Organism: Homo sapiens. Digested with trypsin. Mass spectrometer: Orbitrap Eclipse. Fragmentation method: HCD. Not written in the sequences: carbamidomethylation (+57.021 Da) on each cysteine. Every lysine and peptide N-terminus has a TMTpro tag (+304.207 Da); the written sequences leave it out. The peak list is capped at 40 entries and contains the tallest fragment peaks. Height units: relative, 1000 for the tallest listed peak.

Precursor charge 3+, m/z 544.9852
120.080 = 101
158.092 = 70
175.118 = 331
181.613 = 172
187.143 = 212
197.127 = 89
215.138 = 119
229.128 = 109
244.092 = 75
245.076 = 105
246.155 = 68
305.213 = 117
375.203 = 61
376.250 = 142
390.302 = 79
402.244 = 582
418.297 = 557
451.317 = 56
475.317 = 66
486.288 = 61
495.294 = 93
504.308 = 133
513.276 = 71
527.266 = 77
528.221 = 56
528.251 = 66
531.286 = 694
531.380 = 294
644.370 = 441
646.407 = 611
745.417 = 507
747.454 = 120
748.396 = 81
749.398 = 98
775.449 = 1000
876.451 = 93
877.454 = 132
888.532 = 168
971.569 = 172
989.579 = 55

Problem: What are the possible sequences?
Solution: LLDELTLEGVAR, 99%

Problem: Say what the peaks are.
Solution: {"158.092": "y1-NH3", "175.118": "y1", "187.143": "internal LT-CO", "197.127": "internal LT-H2O", "215.138": "internal LT", "229.128": "y2-NH3", "245.076": "internal DE", "246.155": "y2", "305.213": "tag ion", "390.302": "a1", "402.244": "y4", "418.297": "b1", "513.276": "y5-H2O", "531.286": "y5", "531.380": "b2", "644.370": "y6", "646.407": "b3", "745.417": "y7", "747.454": "a4", "775.449": "b4", "888.532": "b5", "971.569": "b6-H2O", "989.579": "b6"}